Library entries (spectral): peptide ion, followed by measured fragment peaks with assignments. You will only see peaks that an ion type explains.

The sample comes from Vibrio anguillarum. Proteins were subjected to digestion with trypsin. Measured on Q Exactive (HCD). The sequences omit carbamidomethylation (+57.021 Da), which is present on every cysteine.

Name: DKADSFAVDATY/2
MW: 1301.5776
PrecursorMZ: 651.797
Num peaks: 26
120.081 299 imm F
136.076 846 imm Y
143.118 91 int. AV-CO
145.097 77 int. AT-CO
159.077 86 int. AD-CO
171.113 77 int. AV
173.092 148 int. AT
182.081 999 y1
187.072 172 int. AD
215.103 156 int. VD
226.119 176 b2-H2O
244.129 124 b2
265.118 192 y2-H2O
270.108 73 int. DAT-H2O
283.129 571 y2
286.140 125 int. AVD
288.119 142 int. DAT
315.166 98 b3
336.155 88 y3-H2O
421.172 97 int. ADSF
430.194 139 b4
451.182 82 y4-H2O
664.293 106 b6
735.331 184 b7
834.400 88 b8
949.426 111 b9
Assignment confidence: confident, 99%

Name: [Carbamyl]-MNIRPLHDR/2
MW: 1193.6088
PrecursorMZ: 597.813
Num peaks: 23
86.097 181 imm L/I
87.056 45 imm N
104.053 271 imm M
110.072 227 imm H
112.087 93 imm R-NH3
147.059 95 a1
157.109 39 y1-H2O
158.092 61 y1-NH3
175.054 168 b1
175.119 999 y1
253.093 39 int. HD
273.119 30 y2-NH3
289.097 132 b2
290.146 36 y2
388.712 30 y6-NH3 2+
502.275 41 y8-NH3 2+
558.282 53 b4
588.807 54 precursor-H2O 2+
589.300 237 precursor-NH3 2+
637.342 180 y5
768.418 34 b6
776.418 35 y6-NH3
1020.505 75 b8
Assignment confidence: fairly confident, 85%

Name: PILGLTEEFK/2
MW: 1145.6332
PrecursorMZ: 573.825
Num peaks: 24
84.045 22 imm E-H2O
84.081 96 imm K-NH3
86.097 567 imm L/I
102.055 25 imm E
120.081 90 imm F
129.102 169 y1-H2O
130.087 77 y1-NH3
147.113 115 y1
183.149 999 a2
211.144 356 b2
213.087 18 int. TE-H2O
231.098 43 int. TE
259.093 18 int. EE
272.161 18 int. GLT
276.171 26 y2-H2O
294.181 87 y2
324.229 36 b3
360.139 23 int. TEE
381.249 20 b4
405.214 34 y3-H2O
423.224 40 y3
653.314 44 y5
823.419 51 y7
936.505 81 y8
Assignment confidence: confident, 99%